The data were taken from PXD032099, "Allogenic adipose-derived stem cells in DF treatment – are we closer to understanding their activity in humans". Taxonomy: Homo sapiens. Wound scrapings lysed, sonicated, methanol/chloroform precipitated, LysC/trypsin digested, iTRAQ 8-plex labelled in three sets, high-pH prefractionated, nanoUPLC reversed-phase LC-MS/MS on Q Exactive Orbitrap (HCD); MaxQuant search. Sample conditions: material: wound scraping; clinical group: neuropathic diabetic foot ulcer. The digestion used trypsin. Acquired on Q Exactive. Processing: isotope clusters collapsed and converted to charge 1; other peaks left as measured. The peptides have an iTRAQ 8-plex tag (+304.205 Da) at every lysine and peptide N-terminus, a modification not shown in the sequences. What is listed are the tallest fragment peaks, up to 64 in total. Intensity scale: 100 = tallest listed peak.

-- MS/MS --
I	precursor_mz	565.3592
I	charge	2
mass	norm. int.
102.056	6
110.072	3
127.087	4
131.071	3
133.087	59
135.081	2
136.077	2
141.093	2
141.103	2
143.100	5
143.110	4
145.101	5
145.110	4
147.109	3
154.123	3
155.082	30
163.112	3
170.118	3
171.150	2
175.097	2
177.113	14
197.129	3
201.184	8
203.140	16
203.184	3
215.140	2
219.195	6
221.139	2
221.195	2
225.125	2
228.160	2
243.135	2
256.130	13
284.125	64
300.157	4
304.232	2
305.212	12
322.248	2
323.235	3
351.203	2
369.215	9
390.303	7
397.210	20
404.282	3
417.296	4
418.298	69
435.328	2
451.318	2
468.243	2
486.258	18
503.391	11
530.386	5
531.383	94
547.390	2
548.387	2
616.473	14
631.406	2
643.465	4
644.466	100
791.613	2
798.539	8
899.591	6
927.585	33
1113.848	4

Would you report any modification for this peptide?
No reportable modification.

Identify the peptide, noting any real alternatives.
- LLLPGELA	fairly confident, 90%

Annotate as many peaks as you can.
102.056 E immonium, 127.087 int PG-CO, 155.082 int PG, 203.140 y2, 215.140 int EL-CO, 225.125 int EL-H2O, 243.135 int EL, 284.125 int PGE, 300.157 int GEL, 305.212 intact tag, 390.303 a1, 397.210 int LPGE, 418.298 b1, 468.243 y5-H2O, 486.258 y5, 503.391 a2, 531.383 b2, 616.473 a3, 644.466 b3, 798.539 b5, 899.591 a6, 927.585 b6